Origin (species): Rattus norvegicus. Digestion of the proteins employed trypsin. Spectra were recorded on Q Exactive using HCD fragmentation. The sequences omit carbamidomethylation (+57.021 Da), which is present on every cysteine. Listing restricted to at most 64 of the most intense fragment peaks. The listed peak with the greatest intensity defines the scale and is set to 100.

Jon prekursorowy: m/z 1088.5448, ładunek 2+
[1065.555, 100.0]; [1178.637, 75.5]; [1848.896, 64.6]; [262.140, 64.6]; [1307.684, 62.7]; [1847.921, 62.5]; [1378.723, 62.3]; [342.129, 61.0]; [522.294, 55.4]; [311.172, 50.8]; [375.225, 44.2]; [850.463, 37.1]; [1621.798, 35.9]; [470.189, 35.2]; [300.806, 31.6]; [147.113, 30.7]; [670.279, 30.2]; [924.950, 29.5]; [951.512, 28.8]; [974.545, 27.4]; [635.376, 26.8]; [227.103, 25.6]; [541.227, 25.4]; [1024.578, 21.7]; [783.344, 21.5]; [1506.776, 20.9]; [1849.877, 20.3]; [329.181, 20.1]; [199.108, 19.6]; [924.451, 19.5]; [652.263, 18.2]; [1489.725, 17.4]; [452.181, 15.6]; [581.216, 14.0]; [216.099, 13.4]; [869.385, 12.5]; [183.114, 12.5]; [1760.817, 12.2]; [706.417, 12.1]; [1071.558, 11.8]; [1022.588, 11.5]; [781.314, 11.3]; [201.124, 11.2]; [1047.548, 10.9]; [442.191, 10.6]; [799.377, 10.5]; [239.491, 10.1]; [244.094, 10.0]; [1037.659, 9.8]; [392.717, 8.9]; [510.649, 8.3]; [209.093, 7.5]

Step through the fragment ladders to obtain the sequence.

Precursor m/z 1088.5448, charge 2+, neutral mass 2175.075 Da.

y series, reading in from the C-terminus, initial value water plus a proton (19.018):
y1 147.113: +128.095 = K
y2 262.140: +115.027 = D
y3 375.225: +113.085 = L/I
y4 522.294: +147.069 = F
y5 635.376: +113.082 = L/I
y6 706.417: +71.041 = A
y8 850.463: +144.046 = a gap that may be G + S (this step gives no order)
y9 951.512: +101.049 = T
y10 1065.555: +114.043 = N
y11 1178.637: +113.082 = L/I
y12 1307.684: +129.047 = E
y13 1378.723: +71.039 = A
y14 1506.776: +128.053 = Q
y15 1621.798: +115.022 = D
Gap between the last y ion and the whole peptide (MH+): 554.28 = a gap, not read here

b-ion ladder, read starting at the N-terminus, from a single proton (1.007):
b2 201.124: +200.117 = a gap that may be L/I + S, or T + V (this step gives no order)
b3 329.181: +128.057 = Q
b(n) 869.385: +540.204 = a gap, not read here

The complement of y 1621.798 lies 226.11 from b 329.181: a gap that may be E + P (this step gives no order)

Result: [200.117 Da]Q[226.11 Da]DQAELNT[144.046 Da]ALFLDK, incomplete where a mass is shown. Leu and Ile weigh the same, so both are written L.

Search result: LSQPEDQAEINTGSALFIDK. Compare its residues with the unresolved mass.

Gap 200.117 -> LS (200.116)
Gap 226.11 -> PE (226.095)
Gap 144.046 -> GS (144.053)
Total: 2175.070 Da calculated, 2175.075 Da from the precursor.

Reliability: 99%
Assigned peaks: 1065.555 y10; 1178.637 y11; 262.140 y2; 1307.684 y12; 1847.921 y17; 1378.723 y13; 342.129 internal PED; 522.294 y4; 311.172 b3-H2O; 375.225 y3; 850.463 y8; 1621.798 y15; 470.189 internal QPED; 147.113 y1; 924.950 y17++ iso1; 951.512 y9; 635.376 y5; 227.103 internal PE; 541.227 internal PEDQA; 1506.776 y14; 329.181 b3; 199.108 internal PE-CO; 924.451 y17++; 1489.725 y14-NH3; 216.099 internal SQ; 869.385 b8; 183.114 b2-H2O; 706.417 y6; 201.124 b2; 1047.548 y10-H2O; 442.191 internal SQPE; 244.094 internal DQ; 209.093 internal PE-H2O